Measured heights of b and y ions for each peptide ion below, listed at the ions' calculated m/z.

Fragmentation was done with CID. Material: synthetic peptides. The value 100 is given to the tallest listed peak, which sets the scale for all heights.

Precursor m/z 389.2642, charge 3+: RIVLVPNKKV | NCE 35
118.086|1 = y1,185.134|1 = b3^2+,187.642|1 = y3^2+,241.676|1 = b4^2+,244.663|1 = y4^2+
246.181|2 = y2,270.192|1 = b2,291.210|3 = b5^2+,293.190|100 = y5^2+,339.737|6 = b6^2+
342.724|6 = y6^2+,369.261|10 = b3,374.276|5 = y3,399.266|1 = y7^2+,460.806|1 = b8^2+
482.345|89 = b4,488.319|5 = y4,505.342|1 = y9^2+,524.853|7 = b9^2+,581.413|41 = b5
585.372|81 = y5,678.466|1 = b6,684.440|1 = y6,792.509|1 = b7,797.524|1 = y7
896.593|1 = y8,920.604|1 = b8

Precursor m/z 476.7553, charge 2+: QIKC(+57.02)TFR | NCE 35
175.119|25 = y1,242.150|12 = b2,292.136|3 = y4^2+,316.165|1 = b5^2+,322.187|12 = y2
356.184|33 = y5^2+,370.245|2 = b3,412.726|28 = y6^2+,423.235|48 = y3,530.276|6 = b4
583.266|93 = y4,631.323|3 = b5,711.361|100 = y5,778.392|14 = b6,824.445|11 = y6

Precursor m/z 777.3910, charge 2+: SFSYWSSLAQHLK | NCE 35
235.108|3 = b2,260.197|4 = y2,322.140|7 = b3,355.221|1 = y6^2+,397.256|13 = y3
442.253|1 = y8^2+,485.203|4 = b4,525.314|14 = y4,535.293|7 = y9^2+,596.352|42 = y5
616.825|14 = y10^2+,647.796|1 = b11^2+,660.341|58 = y11^2+,671.282|13 = b5,704.338|2 = b12^2+
709.436|22 = y6,733.875|8 = y12^2+,758.314|7 = b6,796.468|37 = y7,845.346|2 = b7
883.500|100 = y8,958.430|5 = b8,1029.468|6 = b9,1069.579|74 = y9,1157.526|4 = b10
1232.642|13 = y10,1294.585|10 = b11,1319.674|23 = y11,1407.669|21 = b12,1466.743|1 = y12

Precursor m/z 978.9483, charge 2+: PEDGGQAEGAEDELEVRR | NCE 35
331.220|1 = y2,342.130|7 = b3,399.151|2 = b4,430.288|22 = y3,456.173|2 = b5
559.331|4 = y4,584.231|13 = b6,587.297|24 = y10^2+,655.268|14 = b7,672.415|18 = y5
687.336|5 = y12^2+,751.366|3 = y13^2+,784.311|50 = b8,801.458|100 = y6,841.332|2 = b9
865.901|13 = y16^2+,912.369|6 = b10,916.485|28 = y7,1041.412|7 = b11,1045.527|1 = y8
1116.564|1 = y9,1156.439|69 = b12,1173.586|31 = y10,1285.481|10 = b13,1302.628|2 = y11
1373.666|2 = y12,1398.566|1 = b14,1501.724|1 = y13,1527.608|1 = b15,1558.746|1 = y14
1615.767|1 = y15,1626.677|1 = b16,1782.778|2 = b17

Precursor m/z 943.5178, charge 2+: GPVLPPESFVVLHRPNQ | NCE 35
358.172|2 = y3,367.234|1 = b4,464.287|1 = b5,514.273|4 = y4,555.314|1 = y9^2+
561.340|1 = b6,598.830|1 = y10^2+,651.332|5 = y5,663.352|1 = y11^2+,690.382|1 = b7
711.878|1 = y12^2+,760.404|100 = y13^2+,764.416|6 = y6,777.414|1 = b8,813.462|2 = b15^2+
816.946|16 = y14^2+,863.485|4 = y7,866.481|2 = y15^2+,870.483|6 = b16^2+,924.483|1 = b9
962.553|2 = y8,1023.551|2 = b10,1109.621|3 = y9,1122.619|3 = b11,1196.653|2 = y10
1235.703|2 = b12,1325.696|1 = y11,1372.762|4 = b13,1422.749|3 = y12,1519.802|19 = y13
1528.863|2 = b14,1625.916|1 = b15,1632.886|1 = y14,1731.954|1 = y15,1739.959|1 = b16

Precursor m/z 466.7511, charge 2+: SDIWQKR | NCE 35
175.119|7 = y1,203.066|3 = b2,303.214|8 = y2,309.180|5 = y4^2+,316.150|6 = b3
365.722|100 = y5^2+,423.235|6 = y6^2+,431.272|24 = y3,502.230|5 = b4,617.352|52 = y4
630.288|2 = b5,730.436|8 = y5,758.383|1 = b6,845.463|1 = y6

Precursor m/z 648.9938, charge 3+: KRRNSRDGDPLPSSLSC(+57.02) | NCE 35
221.156|1 = b3^2+,266.081|8 = y2,278.177|1 = b4^2+,285.203|1 = b2,321.693|1 = b5^2+
379.165|4 = y3,399.744|6 = b6^2+,441.304|2 = b3,457.257|43 = b7^2+,466.197|1 = y4
485.768|16 = b8^2+,543.282|100 = b9^2+,553.229|1 = y5,642.379|1 = b5,650.281|1 = y6
652.301|1 = y12^2+,696.876|2 = b12^2+,740.392|1 = b13^2+,752.838|1 = y14^2+,763.365|1 = y7
783.908|2 = b14^2+,798.481|1 = b6,830.889|2 = y15^2+,840.450|13 = b15^2+,860.418|74 = y8
883.966|5 = b16^2+,908.940|2 = y16^2+,913.507|1 = b7,970.529|1 = b8,975.445|1 = y9
1032.467|12 = y10,1085.556|1 = b9,1147.494|1 = y11,1303.595|1 = y12,1390.627|1 = y13
1392.745|1 = b12,1504.670|1 = y14

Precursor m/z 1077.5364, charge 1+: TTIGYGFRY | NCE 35
316.187|1 = b3,338.182|3 = y2,373.208|2 = b4,485.251|3 = y3,536.271|7 = b5
542.272|10 = y4,593.293|3 = b6,705.336|11 = y5,740.361|3 = b7,762.357|17 = y6
875.441|18 = y7,896.462|100 = b8,976.489|12 = y8